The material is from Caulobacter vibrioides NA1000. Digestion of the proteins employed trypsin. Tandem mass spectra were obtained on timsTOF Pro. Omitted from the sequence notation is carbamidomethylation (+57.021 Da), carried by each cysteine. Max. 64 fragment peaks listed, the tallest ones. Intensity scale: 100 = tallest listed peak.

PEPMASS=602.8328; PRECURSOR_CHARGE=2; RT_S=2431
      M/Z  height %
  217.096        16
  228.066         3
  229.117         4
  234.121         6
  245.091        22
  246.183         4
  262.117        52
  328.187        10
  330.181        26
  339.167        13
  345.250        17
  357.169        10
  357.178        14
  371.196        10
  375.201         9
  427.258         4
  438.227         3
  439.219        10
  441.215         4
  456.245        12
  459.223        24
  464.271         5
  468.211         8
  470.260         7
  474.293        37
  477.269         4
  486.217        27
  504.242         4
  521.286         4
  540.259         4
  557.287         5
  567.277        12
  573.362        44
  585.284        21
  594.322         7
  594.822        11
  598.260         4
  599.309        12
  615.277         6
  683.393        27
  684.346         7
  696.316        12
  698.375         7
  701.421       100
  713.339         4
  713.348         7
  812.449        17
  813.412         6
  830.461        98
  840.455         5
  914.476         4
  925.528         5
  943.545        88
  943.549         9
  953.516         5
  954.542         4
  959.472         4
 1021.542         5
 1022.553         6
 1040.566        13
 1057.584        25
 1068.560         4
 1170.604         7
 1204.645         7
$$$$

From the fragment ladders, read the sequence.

The precursor sits at m/z 602.8328 with charge 2+, so the neutral mass is 1203.651 Da.

y series, reading in from the C-terminus, initial value water plus a proton (19.018):
y2 246.183: +227.165 = a gap, perhaps K + V
y3 345.250: +99.067 = V
y4 474.293: +129.043 = E
y5 573.362: +99.069 = V
y6 701.421: +128.059 = Q
y7 830.461: +129.040 = E
y8 943.545: +113.084 = L/I
y9 1057.584: +114.039 = N
Delta (MH+ - last y): 147.07 = F

b ladder as read from the N-terminus, with a proton (1.007) as the base:
b2 262.117: +261.110 = a gap, perhaps F + N
b3 375.201: +113.084 = L/I
b4 504.242: +129.041 = E
b ion 959.472: +455.230 = an unresolved gap
What is left from the last b ion to MH+ less water: 227.18 = a gap, perhaps K + V

What the steps support is FNLEQVEV(227.165 Da); they leave the rest open. Leu and Ile weigh the same, so both are written L.

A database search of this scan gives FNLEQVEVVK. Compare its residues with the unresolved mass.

Gap 227.165 -> VK (227.163)
Total: 1203.650 Da calculated, 1203.651 Da from the precursor.

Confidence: 99%
Peaks accounted for: 701.421 is y6; 830.461 is y7; 943.545 is y8; 262.117 is b2; 573.362 is y5; 474.293 is y4; 486.217 is internal EQVE; 1057.584 is y9; 245.091 is b2-NH3; 812.449 is y7-H2O; 345.250 is y3; 357.178 is internal NLE; 1040.566 is y9-NH3; 339.167 is internal NLE-H2O; 456.245 is internal QVEV; 328.187 is internal VEV; 375.201 is b3; 594.322 is p-NH3++; 713.348 is b6-H2O; 470.260 is internal LEQV; 234.121 is a2; 615.277 is b5-NH3; 925.528 is y8-H2O; 504.242 is b4; 427.258 is internal VEVV; 229.117 is internal VE; 246.183 is y2; 959.472 is b8